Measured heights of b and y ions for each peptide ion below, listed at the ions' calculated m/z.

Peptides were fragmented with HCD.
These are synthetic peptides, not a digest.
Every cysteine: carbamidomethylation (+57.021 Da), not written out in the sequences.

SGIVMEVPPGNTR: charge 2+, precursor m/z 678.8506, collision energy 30
picco 175.119: 58 = y1
picco 258.145: 281 = b3
picco 357.213: 67 = b4
picco 488.254: 34 = b5
picco 544.284: 54 = y5
picco 550.282: 42 = y10^2
picco 617.296: 127 = b6
picco 641.337: 1000 = y6
picco 740.405: 275 = y7
picco 869.448: 252 = y8
picco 1000.488: 354 = y9
picco 1099.556: 148 = y10

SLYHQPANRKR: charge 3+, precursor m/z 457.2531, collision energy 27
picco 175.119: 75 = y1
picco 201.123: 139 = b2
picco 303.214: 5 = y2
picco 364.187: 10 = b3
picco 371.228: 113 = y6^2
picco 435.257: 194 = y7^2
picco 501.246: 25 = b4
picco 503.786: 527 = y8^2
picco 585.318: 1000 = y9^2
picco 598.320: 30 = b10^2
picco 629.304: 33 = b5
picco 641.860: 30 = y10^2
picco 741.448: 39 = y6
picco 869.506: 7 = y7

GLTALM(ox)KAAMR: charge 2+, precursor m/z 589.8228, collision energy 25
picco 171.113: 120 = b2
picco 175.119: 271 = y1
picco 272.160: 234 = b3
picco 306.159: 120 = y2
picco 343.198: 155 = b4
picco 377.197: 178 = y3
picco 418.728: 115 = y7^2
picco 448.234: 250 = y4
picco 454.246: 362 = y8^2
picco 456.282: 133 = b5
picco 504.770: 1000 = y9^2
picco 561.312: 77 = y10^2
picco 576.329: 314 = y5
picco 603.317: 63 = b6
picco 723.364: 319 = y6
picco 731.412: 62 = b7
picco 836.448: 399 = y7
picco 873.486: 84 = b9
picco 907.485: 238 = y8
picco 1004.527: 116 = b10
picco 1008.533: 188 = y9

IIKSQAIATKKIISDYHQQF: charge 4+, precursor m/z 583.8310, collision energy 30
picco 166.086: 714 = y1
picco 227.175: 404 = b2
picco 285.684: 20 = b5^2
picco 294.145: 161 = y2
picco 321.203: 161 = b6^2
picco 355.270: 22 = b3
picco 377.745: 64 = b7^2
picco 413.263: 28 = b8^2
picco 422.203: 98 = y3
picco 442.302: 33 = b4
picco 503.268: 41 = y12^3
picco 537.666: 52 = b15^3
picco 559.262: 89 = y4
picco 564.642: 64 = y14^3
picco 570.361: 63 = b5
picco 591.882: 382 = b11^2
picco 637.707: 177 = b17^3
picco 639.828: 71 = y10^2
picco 641.398: 686 = b6
picco 660.018: 113 = y17^3
picco 680.393: 291 = b18^3
picco 702.716: 1000 = y18^3
picco 703.875: 50 = y11^2
picco 704.966: 35 = b13^2
picco 722.326: 211 = y5
picco 723.079: 224 = b19^3
picco 740.411: 483 = y19^3
picco 789.917: 584 = y13^2
picco 805.996: 60 = b15^2
picco 837.353: 65 = y6
picco 846.459: 122 = y14^2
picco 881.978: 97 = y15^2
picco 887.527: 63 = b16^2
picco 924.385: 304 = y7
picco 946.007: 50 = y16^2
picco 989.523: 168 = y17^2
picco 1037.469: 144 = y8
picco 1150.553: 119 = y9